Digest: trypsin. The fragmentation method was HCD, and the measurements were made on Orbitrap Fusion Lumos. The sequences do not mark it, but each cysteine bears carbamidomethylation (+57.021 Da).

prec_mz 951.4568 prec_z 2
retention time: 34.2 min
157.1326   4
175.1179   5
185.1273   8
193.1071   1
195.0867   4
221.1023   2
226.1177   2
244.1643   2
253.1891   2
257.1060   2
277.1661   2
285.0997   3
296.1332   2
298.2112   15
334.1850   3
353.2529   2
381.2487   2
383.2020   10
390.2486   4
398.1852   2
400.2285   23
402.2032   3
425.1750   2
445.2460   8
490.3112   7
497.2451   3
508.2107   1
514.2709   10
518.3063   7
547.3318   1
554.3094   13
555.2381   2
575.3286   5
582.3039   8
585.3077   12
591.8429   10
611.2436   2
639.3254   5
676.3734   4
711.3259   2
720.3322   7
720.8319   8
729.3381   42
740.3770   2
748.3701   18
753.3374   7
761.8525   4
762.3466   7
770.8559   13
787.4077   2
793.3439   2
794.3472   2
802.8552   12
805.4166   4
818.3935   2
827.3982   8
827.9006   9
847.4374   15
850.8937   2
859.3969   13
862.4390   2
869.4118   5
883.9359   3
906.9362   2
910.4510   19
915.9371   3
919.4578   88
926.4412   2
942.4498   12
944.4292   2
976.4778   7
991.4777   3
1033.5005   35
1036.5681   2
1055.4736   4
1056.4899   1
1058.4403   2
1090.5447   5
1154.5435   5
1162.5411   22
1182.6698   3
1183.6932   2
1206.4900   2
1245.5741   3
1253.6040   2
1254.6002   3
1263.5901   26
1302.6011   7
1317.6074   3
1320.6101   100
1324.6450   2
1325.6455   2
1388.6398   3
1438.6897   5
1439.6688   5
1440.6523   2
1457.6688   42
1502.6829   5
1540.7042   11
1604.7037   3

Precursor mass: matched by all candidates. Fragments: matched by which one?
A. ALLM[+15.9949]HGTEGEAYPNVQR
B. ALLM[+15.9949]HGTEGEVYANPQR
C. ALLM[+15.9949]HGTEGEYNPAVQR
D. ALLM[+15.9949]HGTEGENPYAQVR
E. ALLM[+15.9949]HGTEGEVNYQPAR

Candidate B.

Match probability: 0.99
Annotated peaks: 175.1179: y1, 400.2285: y3, 514.2709: y4, 585.3077: y5, 748.3701: y6, 847.4374: y7, 976.4778: y8, 1033.5005: y9, 1162.5411: y10, 1263.5901: y11, 1320.6101: y12, 1457.6688: y13, 729.3381: y13²⁺, 1604.7037: y14, 802.8552: y14²⁺, 859.3969: y15²⁺, 915.9371: y16²⁺, 185.1273: b2, 298.2112: b3, 445.2460: b4, 582.3039: b5, 639.3254: b6, 740.3770: b7, 869.4118: b8, 926.4412: b9, 1055.4736: b10, 1154.5435: b11, 1317.6074: b12, 1388.6398: b13, 1502.6829: b14, 383.2020: y3-NH3, 497.2451: y4-NH3, 1245.5741: y11-H2O, 1302.6011: y12-H2O, 1439.6688: y13-H2O, 1440.6523: y13-NH3, 720.3322: y13-H2O²⁺, 720.8319: y13-NH3²⁺, 1540.7042: y14-CH4SO, 770.8559: y14-CH4SO²⁺, 794.3472: y14-NH3²⁺, 827.3982: y15-CH4SO²⁺, 883.9359: y16-CH4SO²⁺, 906.9362: y16-H2O²⁺, 381.2487: b4-CH4SO, 518.3063: b5-CH4SO, 575.3286: b6-CH4SO, 676.3734: b7-CH4SO, 805.4166: b8-CH4SO, 862.4390: b9-CH4SO, 991.4777: b10-CH4SO, 1090.5447: b11-CH4SO, 1253.6040: b12-CH4SO, 1324.6450: b13-CH4SO, 1438.6897: b14-CH4SO, 157.1326: a2, 554.3094: a5, 919.4578: precursor-CH4SO²⁺, 942.4498: precursor-H2O²⁺, 195.0867: internal-HG, 226.1177: internal-PQ, 257.1060: internal-M[+15.9949]H-CO, 285.0997: internal-M[+15.9949]H, 296.1332: internal-HGT, 398.1852: internal-LM[+15.9949]H, 425.1750: internal-HGTE, 827.9006: y15-CH4SO²⁺ isotope, 1254.6002: b12-CH4SO isotope, 1325.6455: b13-CH4SO isotope